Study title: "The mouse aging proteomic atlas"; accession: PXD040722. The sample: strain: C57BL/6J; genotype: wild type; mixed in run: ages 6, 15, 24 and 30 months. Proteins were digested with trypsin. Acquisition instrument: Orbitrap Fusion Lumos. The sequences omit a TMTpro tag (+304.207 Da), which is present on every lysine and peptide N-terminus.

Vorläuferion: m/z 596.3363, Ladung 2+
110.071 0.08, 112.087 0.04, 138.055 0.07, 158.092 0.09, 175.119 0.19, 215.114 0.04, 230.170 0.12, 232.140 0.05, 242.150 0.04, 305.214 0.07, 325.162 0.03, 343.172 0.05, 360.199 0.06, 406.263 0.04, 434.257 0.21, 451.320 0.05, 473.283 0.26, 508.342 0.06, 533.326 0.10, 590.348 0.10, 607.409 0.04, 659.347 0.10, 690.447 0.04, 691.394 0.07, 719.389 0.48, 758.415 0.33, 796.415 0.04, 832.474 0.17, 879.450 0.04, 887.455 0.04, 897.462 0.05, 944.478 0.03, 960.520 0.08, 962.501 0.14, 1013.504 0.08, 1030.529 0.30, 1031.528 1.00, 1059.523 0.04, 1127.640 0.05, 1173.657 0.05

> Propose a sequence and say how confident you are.
EVGELQGR, 99%

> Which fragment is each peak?
mz,ion
112.087,imm. R-NH3
158.092,y1-NH3
175.119,y1
215.114,y2-NH3
232.140,y2
242.150,internal LQ
305.214,intact tag
343.172,y3-NH3
360.199,y3
406.263,a1
434.257,b1
473.283,y4
533.326,b2
590.348,b3
659.347,y6
691.394,a4
719.389,b4
758.415,y7
832.474,b5

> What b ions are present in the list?
b1, b2, b3, b4 and b5.